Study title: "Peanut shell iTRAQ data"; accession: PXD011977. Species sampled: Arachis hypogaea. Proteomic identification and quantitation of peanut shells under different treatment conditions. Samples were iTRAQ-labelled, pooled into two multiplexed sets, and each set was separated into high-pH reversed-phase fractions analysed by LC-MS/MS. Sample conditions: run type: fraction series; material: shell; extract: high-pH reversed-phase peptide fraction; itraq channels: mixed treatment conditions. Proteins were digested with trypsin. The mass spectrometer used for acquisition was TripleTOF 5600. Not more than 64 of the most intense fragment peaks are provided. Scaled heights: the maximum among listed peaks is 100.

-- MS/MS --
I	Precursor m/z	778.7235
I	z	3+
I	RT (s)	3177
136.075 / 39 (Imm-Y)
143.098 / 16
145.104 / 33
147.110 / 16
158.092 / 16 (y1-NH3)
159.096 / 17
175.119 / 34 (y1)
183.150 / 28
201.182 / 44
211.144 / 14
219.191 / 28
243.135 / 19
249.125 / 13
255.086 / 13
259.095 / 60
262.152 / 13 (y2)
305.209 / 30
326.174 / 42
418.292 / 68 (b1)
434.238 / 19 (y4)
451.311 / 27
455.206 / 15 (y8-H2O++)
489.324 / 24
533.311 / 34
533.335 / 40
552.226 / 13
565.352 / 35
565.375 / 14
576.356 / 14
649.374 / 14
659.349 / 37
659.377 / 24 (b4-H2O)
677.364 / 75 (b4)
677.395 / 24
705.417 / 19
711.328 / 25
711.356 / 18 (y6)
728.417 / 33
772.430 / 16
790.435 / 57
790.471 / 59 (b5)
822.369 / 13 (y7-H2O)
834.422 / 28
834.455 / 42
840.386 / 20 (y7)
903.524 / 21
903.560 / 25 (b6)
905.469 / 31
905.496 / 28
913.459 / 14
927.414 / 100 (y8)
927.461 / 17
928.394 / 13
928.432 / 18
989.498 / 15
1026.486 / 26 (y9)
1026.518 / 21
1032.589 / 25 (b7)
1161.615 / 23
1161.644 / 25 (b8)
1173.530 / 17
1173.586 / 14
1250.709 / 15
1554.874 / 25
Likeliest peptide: [+304.2054]-LDGSILEEFVSENYTASR
Confidence: secure
Modified residues: an iTRAQ 8-plex tag on the N-terminus
Formula: C95[13C]7H160N25[15N]O36
Theoretical neutral mass: 2333.1694 Da
Precursor error: -8.9 ppm
Matched intensity: 35%
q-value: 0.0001